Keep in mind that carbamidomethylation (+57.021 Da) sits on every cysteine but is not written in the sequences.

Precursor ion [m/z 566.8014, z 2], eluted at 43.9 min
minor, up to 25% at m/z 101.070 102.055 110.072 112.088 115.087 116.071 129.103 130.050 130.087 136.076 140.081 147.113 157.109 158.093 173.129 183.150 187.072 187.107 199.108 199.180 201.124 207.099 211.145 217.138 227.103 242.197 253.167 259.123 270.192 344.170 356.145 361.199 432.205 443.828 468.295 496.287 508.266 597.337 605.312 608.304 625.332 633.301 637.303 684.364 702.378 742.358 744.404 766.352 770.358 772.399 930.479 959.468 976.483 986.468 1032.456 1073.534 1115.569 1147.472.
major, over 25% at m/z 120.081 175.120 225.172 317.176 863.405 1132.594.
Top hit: RLPEEFWR
Confidence in the match: 70%
Close rivals: RIPEEFWR (25%)
These differ only by I and L, which have the same mass.
Measured neutral mass: 1131.588 Da
Marked peaks (best match): 102.06 (immonium E), 112.09 (immonium R-NH3), 120.08 (immonium F), 157.11 (y1-H2O), 158.09 (y1-NH3), 175.12 (y1), 242.20 (a2), 253.17 (b2-NH3), 270.19 (b2), 344.17 (y2-NH3), 356.15 (int. PEE), 361.20 (y2), 432.21 (y6++), 468.30 (a4), 496.29 (b4), 508.27 (y3), 597.34 (a5), 608.30 (b5-NH3), 625.33 (b5), 637.30 (y4), 744.40 (a6), 766.35 (y5), 772.40 (b6), 863.41 (y6), 959.47 (y7-NH3), 976.48 (y7), 1132.59 (parent)

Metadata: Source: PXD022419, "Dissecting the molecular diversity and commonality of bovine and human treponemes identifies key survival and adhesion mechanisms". The enzyme used for digestion was trypsin. The instrument used was Q Exactive.